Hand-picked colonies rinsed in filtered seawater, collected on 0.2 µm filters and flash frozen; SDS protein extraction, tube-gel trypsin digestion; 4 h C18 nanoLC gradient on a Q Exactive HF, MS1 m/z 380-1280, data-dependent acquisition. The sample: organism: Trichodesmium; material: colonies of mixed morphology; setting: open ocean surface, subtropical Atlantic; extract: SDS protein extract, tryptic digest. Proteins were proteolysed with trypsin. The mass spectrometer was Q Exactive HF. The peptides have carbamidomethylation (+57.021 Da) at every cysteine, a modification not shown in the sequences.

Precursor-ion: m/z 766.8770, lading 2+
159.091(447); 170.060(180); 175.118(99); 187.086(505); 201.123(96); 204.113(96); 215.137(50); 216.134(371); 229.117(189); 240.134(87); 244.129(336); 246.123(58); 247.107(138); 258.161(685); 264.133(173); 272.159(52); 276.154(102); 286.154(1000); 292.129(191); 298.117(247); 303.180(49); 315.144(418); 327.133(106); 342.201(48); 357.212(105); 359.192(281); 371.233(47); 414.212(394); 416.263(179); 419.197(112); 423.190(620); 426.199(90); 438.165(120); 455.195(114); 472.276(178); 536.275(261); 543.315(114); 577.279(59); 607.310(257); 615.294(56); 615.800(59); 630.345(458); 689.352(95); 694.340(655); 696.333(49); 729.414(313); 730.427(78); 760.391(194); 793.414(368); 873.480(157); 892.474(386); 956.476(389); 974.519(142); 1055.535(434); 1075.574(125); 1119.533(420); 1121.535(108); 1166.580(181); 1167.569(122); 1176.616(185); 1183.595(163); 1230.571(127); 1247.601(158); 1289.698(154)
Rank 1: VWQYYVSAIM(ox)EK
Estimated probability: 0.99
Competing matches: none
Modifications: oxidation on M10 | Molecular formula: C72H105N15O20S | Observed mass: 1531.739 Da | Residues the ladder does not order: V1-W2, E11-K12
Marked peaks:
y(2)	276.154
y(3)	423.190
y(4)	536.275
y(5)	607.310
y(6)	694.340
y(7)	793.414
y(8)	956.476
y(9)	1119.533
y(10)	1247.601
b(2)	286.154
b(3)	414.212
b(4)	577.279
y(3)-64	359.192
y(4)-64	472.276
y(5)-64	543.315
y(6)-64	630.345
y(7)-64	729.414
y(8)-64	892.474
y(9)-64	1055.535
y(10)-64	1183.595
y(10)-17	1230.571
y(10)-18^2	615.294
a(2)	258.161
int(QY-28)	264.133
int(SAI)	272.159
int(QY)	292.129
int(WQ)	315.144
int(YY)	327.133
int(SAIM(ox))	419.197
int(YYV)	426.199
int(QYY)	455.195
imm(W)	159.091
y(10)-18^2+i	615.800